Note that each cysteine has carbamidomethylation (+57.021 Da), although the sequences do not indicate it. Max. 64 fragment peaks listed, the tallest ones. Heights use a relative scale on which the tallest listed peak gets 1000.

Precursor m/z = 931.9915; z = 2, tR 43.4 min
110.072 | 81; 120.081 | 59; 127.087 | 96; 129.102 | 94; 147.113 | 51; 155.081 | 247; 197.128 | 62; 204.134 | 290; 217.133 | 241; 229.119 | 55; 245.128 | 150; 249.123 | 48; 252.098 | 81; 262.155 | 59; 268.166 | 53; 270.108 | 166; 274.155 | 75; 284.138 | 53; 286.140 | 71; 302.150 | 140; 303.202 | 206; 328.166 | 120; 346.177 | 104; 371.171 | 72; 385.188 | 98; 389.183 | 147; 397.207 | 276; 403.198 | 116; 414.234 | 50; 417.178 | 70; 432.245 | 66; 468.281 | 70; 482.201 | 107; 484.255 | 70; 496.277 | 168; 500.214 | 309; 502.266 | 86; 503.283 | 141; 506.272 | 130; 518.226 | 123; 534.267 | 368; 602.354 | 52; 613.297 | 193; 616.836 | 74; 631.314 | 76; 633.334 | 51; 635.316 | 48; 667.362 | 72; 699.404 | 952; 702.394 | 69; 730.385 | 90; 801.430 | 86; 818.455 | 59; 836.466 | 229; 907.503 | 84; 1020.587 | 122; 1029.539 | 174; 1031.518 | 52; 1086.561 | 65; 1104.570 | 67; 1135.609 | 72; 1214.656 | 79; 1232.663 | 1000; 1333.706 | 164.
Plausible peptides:
  IN(+0.98)GPFTPDLAHPVAEVGK (0.99)
PTMs: deamidation on N2
Chemical formula: C85H131N21O26
Theoretical neutral mass: 1861.9574 Da
Backbone bonds with an ion: 15 of 17
From protein: Aconitate hydratase, mitochondrial (ACO2, Q99798)
Location: 349-366
Neutral mass: 1861.968 Da
Order not fixed by the main ion series: I1-N2, P4-F5
Fragment ions: H immonium at 110.072, F immonium at 120.081, int. GP-CO at 127.087, y1-H2O at 129.102, y1 at 147.113, int. GP at 155.081, int. PV at 197.128, y2 at 204.134, int. PF-CO at 217.133, b2 at 229.119, int. PF at 245.128, int. FT at 249.123, int. PVA at 268.166, int. N(+0.98)GP at 270.108, b3 at 286.140, int. GPF at 302.150, y3 at 303.202, int. PFT-H2O at 328.166, int. PFT at 346.177, int. PDLA at 397.207, int. GPFT at 403.198, y4-H2O at 414.234, int. N(+0.98)GPF at 417.178, y4 at 432.245, int. PVAEV at 496.277, y5 at 503.283, int. PDLAH at 534.267, y6 at 602.354, b6-H2O at 613.297, y12^2 at 616.836, b6 at 631.314, y13^2 at 667.362, y7 at 699.404, y8-H2O at 818.455, y8 at 836.466, y9 at 907.503, y10 at 1020.587, y11 at 1135.609, y12-H2O at 1214.656, y12 at 1232.663, y13 at 1333.706

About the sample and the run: Taxonomy: Homo sapiens. Sample details: clinical group: histologically normal; time: adult; material: heart; extract: basic reversed-phase peptide fractionation; method: basic reversed-phase fractionation, LTQ Orbitrap Velos; fraction: 11. The data were collected using HCD fragmentation.